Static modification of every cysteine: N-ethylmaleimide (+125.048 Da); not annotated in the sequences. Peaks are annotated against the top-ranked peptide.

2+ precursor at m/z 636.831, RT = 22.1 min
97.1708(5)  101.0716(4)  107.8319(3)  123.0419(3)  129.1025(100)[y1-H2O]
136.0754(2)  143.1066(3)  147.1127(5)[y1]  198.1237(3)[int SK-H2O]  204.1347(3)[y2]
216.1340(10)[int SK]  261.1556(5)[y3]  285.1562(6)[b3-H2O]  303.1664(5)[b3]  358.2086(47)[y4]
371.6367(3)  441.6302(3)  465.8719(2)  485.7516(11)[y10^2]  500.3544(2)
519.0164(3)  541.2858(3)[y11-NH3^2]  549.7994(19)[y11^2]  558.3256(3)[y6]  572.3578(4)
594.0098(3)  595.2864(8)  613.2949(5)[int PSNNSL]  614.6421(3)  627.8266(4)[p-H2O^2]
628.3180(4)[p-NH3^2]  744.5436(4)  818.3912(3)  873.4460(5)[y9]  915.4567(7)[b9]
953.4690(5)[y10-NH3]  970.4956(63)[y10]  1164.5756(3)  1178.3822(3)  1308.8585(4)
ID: SSKPSNNSLPGGK - confident
PTMs: none; Elemental formula: C52H89N17O20; Calculated mass: 1271.6470 Da; Backbone bonds with an ion: 8 of 12; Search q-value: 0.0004; Protein's organism: Drosophila melanogaster

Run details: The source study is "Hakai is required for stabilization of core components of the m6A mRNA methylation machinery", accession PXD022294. Sample organism: Drosophila melanogaster. Conditions of this sample: strain: S2R+; material: cells; genotype: control knockdown (lacZ dsRNA). Digestion of the proteins employed trypsin. Instrument used: Q Exactive Plus. Fragmentation used: HCD.